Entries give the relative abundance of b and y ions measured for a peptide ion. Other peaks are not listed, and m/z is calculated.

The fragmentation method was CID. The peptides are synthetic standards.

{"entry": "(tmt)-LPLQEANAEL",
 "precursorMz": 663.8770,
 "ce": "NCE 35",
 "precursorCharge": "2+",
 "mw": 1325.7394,
 "Mz": [261.145, 332.182, 343.254, 446.225, 517.262, 553.391, 646.304, 681.450, 774.363, 810.492, 881.529, 984.500, 995.572, 1066.609, 1195.652],
 "RelativeIntensity": [26, 12, 100, 15, 12, 32, 53, 47, 12, 44, 62, 85, 53, 97, 3],
 "ion": ["y2", "y3", "b1", "y4", "y5", "b3", "y6", "b4", "y7", "b5", "b6", "y9", "b7", "b8", "b9"]}

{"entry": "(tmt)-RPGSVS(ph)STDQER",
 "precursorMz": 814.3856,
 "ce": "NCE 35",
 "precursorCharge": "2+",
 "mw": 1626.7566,
 "Mz": [304.162, 368.167, 386.271, 432.220, 447.226, 483.324, 490.742, 540.346, 541.266, 544.716, 547.247, 573.227, 598.779, 621.754, 627.378, 648.295, 726.446, 727.330, 735.327, 893.444, 902.325, 980.476, 1001.394, 1081.524, 1088.426, 1145.447, 1196.551, 1242.500, 1324.610, 1453.652],
 "RelativeIntensity": [10, 3, 63, 100, 5, 3, 3, 13, 8, 16, 5, 6, 11, 8, 7, 9, 51, 36, 89, 6, 11, 4, 3, 8, 5, 21, 44, 73, 3, 18],
 "ion": ["y2", "y6++", "b1", "y3", "b6++", "b2", "b7++", "b3", "b8++", "y9++", "y4", "y10++", "b9++", "y11++", "b4", "y5", "b5", "b11++", "y6", "b6", "y7", "b7", "y8", "b8", "y9", "y10", "b9", "y11", "b10", "b11"]}

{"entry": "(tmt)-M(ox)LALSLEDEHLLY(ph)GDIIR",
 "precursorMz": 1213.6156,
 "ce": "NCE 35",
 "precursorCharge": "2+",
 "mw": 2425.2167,
 "Mz": [377.206, 401.287, 490.290, 516.314, 561.327, 573.336, 590.300, 654.821, 674.411, 692.853, 712.334, 749.395, 761.443, 805.937, 816.365, 833.398, 874.527, 876.914, 927.452, 929.449, 933.456, 955.962, 968.974, 1003.570, 1013.476, 1025.516, 1042.533, 1070.018, 1118.596, 1126.560, 1179.592, 1247.639, 1308.635, 1384.698, 1423.662, 1497.782, 1552.704, 1610.866, 1665.788, 1752.820, 1853.896, 1865.904, 1910.917, 1936.942],
 "RelativeIntensity": [7, 22, 8, 5, 19, 19, 2, 2, 19, 3, 2, 6, 17, 1, 29, 1, 13, 2, 3, 36, 4, 6, 7, 25, 6, 14, 33, 10, 100, 14, 42, 26, 47, 18, 28, 17, 10, 17, 16, 26, 7, 17, 3, 14],
 "ion": ["b1", "y3", "b2", "y4", "b3", "y5", "y9++", "y10++", "b4", "b10++", "y11++", "b11++", "b5", "b12++", "y6", "y13++", "b6", "y14++", "b13++", "y7", "y15++", "b14++", "y16++", "b7", "b15++", "y17++", "y8", "b16++", "b8", "b17++", "y9", "b9", "y10", "b10", "y11", "b11", "y12", "b12", "y13", "y14", "b13", "y15", "b14", "y16"]}

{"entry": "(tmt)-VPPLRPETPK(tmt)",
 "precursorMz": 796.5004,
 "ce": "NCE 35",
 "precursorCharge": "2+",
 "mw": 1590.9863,
 "Mz": [329.239, 376.276, 473.328, 509.816, 574.376, 632.385, 636.428, 800.472, 956.573, 1018.625, 1119.672, 1166.709, 1216.725, 1263.762],
 "RelativeIntensity": [32, 6, 10, 2, 8, 76, 2, 4, 1, 12, 5, 3, 1, 100],
 "ion": ["b1", "y1", "y2", "b7++", "y3", "y9++", "b4", "y5", "y6", "b7", "b8", "y8", "b9", "y9"]}

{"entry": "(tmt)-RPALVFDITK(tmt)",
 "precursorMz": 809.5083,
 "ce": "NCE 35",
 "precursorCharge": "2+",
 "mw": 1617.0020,
 "Mz": [376.276, 386.271, 457.295, 476.289, 477.323, 483.324, 514.808, 554.361, 590.407, 621.874, 667.445, 705.434, 766.514, 852.503, 913.582, 951.571, 1028.609, 1064.655, 1135.692, 1141.693, 1232.745, 1242.741],
 "RelativeIntensity": [19, 22, 3, 1, 16, 1, 11, 2, 100, 3, 2, 7, 20, 10, 6, 6, 100, 2, 2, 4, 57, 7],
 "ion": ["y1", "b1", "b6++", "y6++", "y2", "b2", "b7++", "b3", "y3", "b9++", "b4", "y4", "b5", "y5", "b6", "y6", "b7", "y7", "y8", "b8", "y9", "b9"]}